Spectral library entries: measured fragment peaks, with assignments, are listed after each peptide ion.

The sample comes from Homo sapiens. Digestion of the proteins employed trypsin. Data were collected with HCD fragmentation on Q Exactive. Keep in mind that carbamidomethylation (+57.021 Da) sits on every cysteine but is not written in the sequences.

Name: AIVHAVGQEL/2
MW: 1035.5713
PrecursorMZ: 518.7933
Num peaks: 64
72.081 9 imm(V)
75.056 4
84.045 39 imm(E-H2O)
86.097 100 imm(L/I)
101.071 9 imm(Q)
102.049 5
102.055 82 imm(E)
110.072 13 imm(H)
129.066 15
130.050 3
132.102 50 y1
136.076 33
157.133 36 a2
170.117 4
175.119 30
177.103 4
185.128 14 b2
186.087 9
197.128 84
209.103 10
215.139 71
225.123 20
237.135 6
241.082 5
243.134 58 y2-H2O
247.108 13
257.161 5
261.145 4 y2
265.118 4
270.109 4
274.188 22
275.102 8
281.076 4
282.187 4
293.113 9
298.103 8
308.172 17 VHA internal
315.126 3
333.210 4
354.167 10
356.230 4
373.256 30
393.262 5 a4
394.161 3
404.145 5
407.239 8 VHAV internal
411.188 4
421.255 17 b4
422.155 4
429.198 3 y4-NH3
464.297 5 a5
481.284 4
484.287 8
492.294 39 b5
502.298 32
563.370 5 a6
591.361 23 b6
648.386 11 b7
665.355 43
721.357 4
776.427 22
777.410 7
794.404 38
905.481 7 b9
How sure: 99%

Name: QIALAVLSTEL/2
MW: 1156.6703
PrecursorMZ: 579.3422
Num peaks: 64
84.045 14 imm(E-H2O)
86.097 100 imm(L/I)
101.071 6 a1
102.055 33 imm(E)
110.072 6
120.081 16
127.050 4
129.103 5
130.065 4
132.102 20 y1
136.076 97
143.118 4
145.061 7
159.092 9
165.055 17
171.076 8
182.081 28
183.113 5
185.128 6
187.108 10
187.144 5
197.129 17
199.108 8
201.123 7
203.103 6
214.155 11 a2
215.103 9
215.139 7
229.118 5
231.097 13
242.150 6 b2
243.134 35 y2-H2O
244.129 71
244.166 15
245.110 5
245.136 5
256.166 5 ALA internal
272.124 20
282.109 4
296.160 5 b3-NH3
298.175 4
300.121 5
301.187 10
313.188 7 b3
316.186 4
328.187 5
345.145 12
345.213 8
355.235 8 ALAV internal
381.249 10
385.207 5
408.260 4 b4-H2O
409.244 13 b4-NH3
411.264 5
413.203 5
426.271 5 b4
468.317 6
479.298 10 b5-H2O
480.281 14 b5-NH3
483.298 6
497.307 11 b5
596.377 18 b6
773.474 8
886.561 12
How sure: 99%

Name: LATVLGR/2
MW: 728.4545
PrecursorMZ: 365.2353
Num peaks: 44
56.050 1
70.066 2
72.081 3 imm(V)
74.061 3 imm(T)
84.045 4
86.097 100 imm(L/I)
104.053 2
110.071 2
112.087 1 imm(R-NH3)
155.118 3
157.134 42 a2
158.093 3 y1-NH3
171.112 1 LG internal
173.093 2 AT internal
173.128 14 TV-CO internal
175.119 11 y1
183.112 4 TV-H2O internal
185.128 21 b2
201.123 7 TV internal
211.108 1
213.160 1 VL internal
215.114 4 y2-NH3
226.155 1
232.140 7 y2
241.155 1
254.150 2
264.169 1 y5-H2O²⁺
268.165 4 b3-H2O
286.175 2 b3
299.687 9 y6-H2O²⁺
314.208 1 TVL internal
328.198 5 y3-NH3
334.709 2
345.224 28 y3
345.266 1
367.234 1 b4-H2O
444.293 14 y4
500.260 1
501.316 2
528.315 1 y5-NH3
545.340 35 y5
555.325 3
598.369 6 y6-H2O
616.377 11 y6
How sure: 99%